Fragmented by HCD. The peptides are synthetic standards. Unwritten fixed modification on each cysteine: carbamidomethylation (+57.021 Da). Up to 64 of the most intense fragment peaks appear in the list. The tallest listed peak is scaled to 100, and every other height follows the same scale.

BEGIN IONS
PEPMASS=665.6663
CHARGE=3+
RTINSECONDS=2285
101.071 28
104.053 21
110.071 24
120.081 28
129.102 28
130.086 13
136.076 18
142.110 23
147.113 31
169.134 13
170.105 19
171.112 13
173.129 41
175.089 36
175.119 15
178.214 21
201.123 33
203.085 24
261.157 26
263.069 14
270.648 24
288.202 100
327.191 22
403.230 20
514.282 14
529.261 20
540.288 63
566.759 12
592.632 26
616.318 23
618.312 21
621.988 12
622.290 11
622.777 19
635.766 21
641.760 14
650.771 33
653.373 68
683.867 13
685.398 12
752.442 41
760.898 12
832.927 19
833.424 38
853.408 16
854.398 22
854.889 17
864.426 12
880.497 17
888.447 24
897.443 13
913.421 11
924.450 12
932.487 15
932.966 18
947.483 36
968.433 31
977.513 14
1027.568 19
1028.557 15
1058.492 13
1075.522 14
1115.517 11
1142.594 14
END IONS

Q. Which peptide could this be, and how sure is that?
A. MAQGSHQIDFQVLHDLR, 99%

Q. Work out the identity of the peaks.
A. {"y2": 288.202, "y5": 653.373, "y4": 540.288, "y6": 752.442, "a2": 175.089, "b9": 968.433, "imm. F": 120.081, "imm. Q": 101.071, "y4^2": 270.648, "imm. H": 110.071, "b2": 203.085, "y15-17^2": 888.447, "y5^2": 327.191, "b15^2": 854.398, "imm. M": 104.053, "y3": 403.230, "y8": 1027.568, "y14^2": 832.927, "y7": 880.497, "y1": 175.119, "y9": 1142.594, "y16^3": 621.988, "y12^2": 760.898}